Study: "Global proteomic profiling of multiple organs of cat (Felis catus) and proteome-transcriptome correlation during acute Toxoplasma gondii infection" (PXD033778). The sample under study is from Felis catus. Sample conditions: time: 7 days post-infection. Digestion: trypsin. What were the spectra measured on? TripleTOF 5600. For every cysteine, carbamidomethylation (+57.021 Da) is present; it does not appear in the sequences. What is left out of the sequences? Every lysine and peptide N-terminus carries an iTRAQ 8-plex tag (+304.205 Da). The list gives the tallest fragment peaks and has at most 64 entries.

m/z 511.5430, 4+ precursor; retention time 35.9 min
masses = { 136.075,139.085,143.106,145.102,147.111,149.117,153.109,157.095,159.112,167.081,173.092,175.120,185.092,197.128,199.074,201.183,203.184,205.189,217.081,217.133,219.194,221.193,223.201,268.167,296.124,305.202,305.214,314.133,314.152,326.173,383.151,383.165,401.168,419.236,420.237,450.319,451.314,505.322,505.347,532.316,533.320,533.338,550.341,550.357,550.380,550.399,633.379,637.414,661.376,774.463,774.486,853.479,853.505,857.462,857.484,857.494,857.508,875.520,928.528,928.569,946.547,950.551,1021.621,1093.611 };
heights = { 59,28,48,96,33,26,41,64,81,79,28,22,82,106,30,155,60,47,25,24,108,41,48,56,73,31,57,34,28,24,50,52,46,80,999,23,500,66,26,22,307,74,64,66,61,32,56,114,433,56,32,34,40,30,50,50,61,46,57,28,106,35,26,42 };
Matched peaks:
- int PS-CO, 157.095
- int PS-H2O, 167.081
- int TA, 173.092
- int PS, 185.092
- int SE, 217.081
- int PSE-H2O, 296.124
- int PSE, 314.133
- b1, 420.237
- y1, 451.314
- a2, 505.322
- b2, 533.320
- y2, 550.380
- a3, 633.379
- y3, 637.414
- b3, 661.376
- b4, 774.463
- y5, 853.479
- b5-H2O, 857.508
- b5, 875.520
- b6-H2O, 928.528
- b6, 946.547
- y6, 950.551
- b7, 1093.611
Proposed peptide: DIQLTAFPSESVK (99%)
Molecular formula: C78[13C]14H151N21[15N]2O28
Intensity explained: 62%
Backbone bonds with an ion: 11 of 12
Protein: Ig-like domain-containing protein (VCAM1, A0ABI7Z2Z2)
Location: 659-671
Protein's organism: Felis catus
Residues the ladder does not order: S9-E10